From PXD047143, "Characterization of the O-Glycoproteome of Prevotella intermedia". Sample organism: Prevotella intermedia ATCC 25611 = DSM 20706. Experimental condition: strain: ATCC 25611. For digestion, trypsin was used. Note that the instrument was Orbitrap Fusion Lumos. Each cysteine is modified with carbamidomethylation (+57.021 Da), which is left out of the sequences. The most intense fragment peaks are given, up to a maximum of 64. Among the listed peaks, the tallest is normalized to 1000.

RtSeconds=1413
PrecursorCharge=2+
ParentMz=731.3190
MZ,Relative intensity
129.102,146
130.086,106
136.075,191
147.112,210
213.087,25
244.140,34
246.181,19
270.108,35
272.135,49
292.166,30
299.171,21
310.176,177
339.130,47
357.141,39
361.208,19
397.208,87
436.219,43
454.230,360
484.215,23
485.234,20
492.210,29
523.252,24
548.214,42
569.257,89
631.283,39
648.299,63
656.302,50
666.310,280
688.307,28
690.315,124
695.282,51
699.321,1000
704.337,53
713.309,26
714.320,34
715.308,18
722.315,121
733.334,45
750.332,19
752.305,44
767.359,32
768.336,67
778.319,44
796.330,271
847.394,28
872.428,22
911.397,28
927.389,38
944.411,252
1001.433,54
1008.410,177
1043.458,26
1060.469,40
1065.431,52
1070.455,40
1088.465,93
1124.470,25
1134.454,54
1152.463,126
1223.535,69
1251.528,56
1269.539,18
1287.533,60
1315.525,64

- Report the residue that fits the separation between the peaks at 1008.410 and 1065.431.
  The gap is 57.021, which matches glycine (G), residue mass 57.021.

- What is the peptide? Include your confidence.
  RDM(+15.99)EFTPDGSYK (prob. 0.99)

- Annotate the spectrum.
  129.102 -> y1-18 | 130.086 -> y1-17 | 136.075 -> imm(Y) | 147.112 -> y1 | 213.087 -> PD internal | 244.140 -> a2 | 270.108 -> PDG internal | 272.135 -> b2 | 292.166 -> y2-18 | 310.176 -> y2 | 357.141 -> PDGS internal | 397.208 -> y3 | 436.219 -> y4-18 | 454.230 -> y4 | 484.215 -> b4-64 | 548.214 -> b4 | 569.257 -> y5 | 631.283 -> b5-64 | 648.299 -> y6-18 | 666.310 -> y6 | 695.282 -> b5 | 699.321 -> precursor-64^2 | 722.315 -> precursor-18^2 | 750.332 -> y7-17 | 767.359 -> y7 | 768.336 -> a6 | 778.319 -> b6-18 | 796.330 -> b6 | 944.411 -> b8-64 | 1001.433 -> b9-64 | 1008.410 -> b8 | 1065.431 -> b9 | 1088.465 -> b10-64 | 1124.470 -> a10 | 1134.454 -> b10-18 | 1152.463 -> b10 | 1251.528 -> b11-64 | 1287.533 -> a11 | 1315.525 -> b11

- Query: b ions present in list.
  b2, b4, b5, b6, b8, b9, b10 and b11.